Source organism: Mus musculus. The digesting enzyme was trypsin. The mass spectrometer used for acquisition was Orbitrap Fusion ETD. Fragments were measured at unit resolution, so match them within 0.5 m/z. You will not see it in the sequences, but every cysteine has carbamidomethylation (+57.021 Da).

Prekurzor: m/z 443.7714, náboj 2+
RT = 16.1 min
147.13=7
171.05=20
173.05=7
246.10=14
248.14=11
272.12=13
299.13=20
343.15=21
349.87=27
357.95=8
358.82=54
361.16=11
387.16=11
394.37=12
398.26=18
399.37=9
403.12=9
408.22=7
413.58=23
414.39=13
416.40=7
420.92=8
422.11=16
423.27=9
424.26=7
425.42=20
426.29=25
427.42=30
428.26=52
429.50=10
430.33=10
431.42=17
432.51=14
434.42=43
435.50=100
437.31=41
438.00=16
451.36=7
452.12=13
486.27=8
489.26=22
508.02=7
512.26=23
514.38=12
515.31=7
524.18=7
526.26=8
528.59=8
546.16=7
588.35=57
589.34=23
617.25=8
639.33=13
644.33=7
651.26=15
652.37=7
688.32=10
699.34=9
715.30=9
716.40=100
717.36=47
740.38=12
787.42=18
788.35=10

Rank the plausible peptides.
VAQVQITK
Chance of being right: 0.99
Also possible: none found

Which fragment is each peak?
147.13: y1
171.05: b2
248.14: y2
299.13: b3
343.15: y3-H2O
358.82: y6++
361.16: y3
394.37: y7++
398.26: b4
434.42: prec-H2O++
489.26: y4
526.26: b5
588.35: y5
589.34: y5 isotope
639.33: b6
699.34: y6-NH3
716.40: y6
717.36: y6 isotope
740.38: b7
787.42: y7
788.35: y7 isotope